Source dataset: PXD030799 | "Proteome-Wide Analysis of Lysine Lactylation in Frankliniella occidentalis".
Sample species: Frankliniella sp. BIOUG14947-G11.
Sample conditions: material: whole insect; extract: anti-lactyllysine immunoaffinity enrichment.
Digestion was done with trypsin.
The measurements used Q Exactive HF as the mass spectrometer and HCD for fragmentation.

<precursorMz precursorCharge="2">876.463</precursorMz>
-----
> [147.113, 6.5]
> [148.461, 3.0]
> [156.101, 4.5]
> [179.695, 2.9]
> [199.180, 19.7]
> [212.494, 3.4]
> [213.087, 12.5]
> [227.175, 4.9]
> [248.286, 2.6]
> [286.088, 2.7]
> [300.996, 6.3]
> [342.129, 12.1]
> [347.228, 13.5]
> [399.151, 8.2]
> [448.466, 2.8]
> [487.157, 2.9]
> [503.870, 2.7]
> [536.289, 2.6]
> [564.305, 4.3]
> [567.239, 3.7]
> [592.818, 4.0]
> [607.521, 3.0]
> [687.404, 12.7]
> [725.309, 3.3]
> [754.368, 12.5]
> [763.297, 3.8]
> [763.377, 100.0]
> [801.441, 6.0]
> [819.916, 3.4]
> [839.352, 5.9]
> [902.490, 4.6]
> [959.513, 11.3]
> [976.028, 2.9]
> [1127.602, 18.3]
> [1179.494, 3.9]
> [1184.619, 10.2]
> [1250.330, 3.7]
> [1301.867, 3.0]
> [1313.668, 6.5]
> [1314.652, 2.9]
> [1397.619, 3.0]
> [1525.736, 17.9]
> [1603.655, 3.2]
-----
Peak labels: y15^2+ (763.377) | a2 (199.180) | y11 (1127.602) | y15 (1525.736) | y2 (347.228) | y6 (687.404) | y15-18^2+ (754.368) | int PD (213.087) | int PDE (342.129) | y9 (959.513) | y12 (1184.619) | int PDEG (399.151) | y13 (1313.668) | y1 (147.113) | y7 (801.441) | b2 (227.175) | y8 (902.490) | y11^2+ (564.305) | y12^2+ (592.818) | int PDEGPA (567.239) | y16^2+ (819.916)
Candidate peptides:
  IIPDEGPAGTNPSGVK[Lactyl]K (prob. 85%)
Modifications: lactylation on K16
Monoisotopic mass: 1750.9101 Da
Backbone bonds with an ion: 11 of 16
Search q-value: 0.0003
Residues the ladder does not order: P3-D4, P7-A8, P12-V15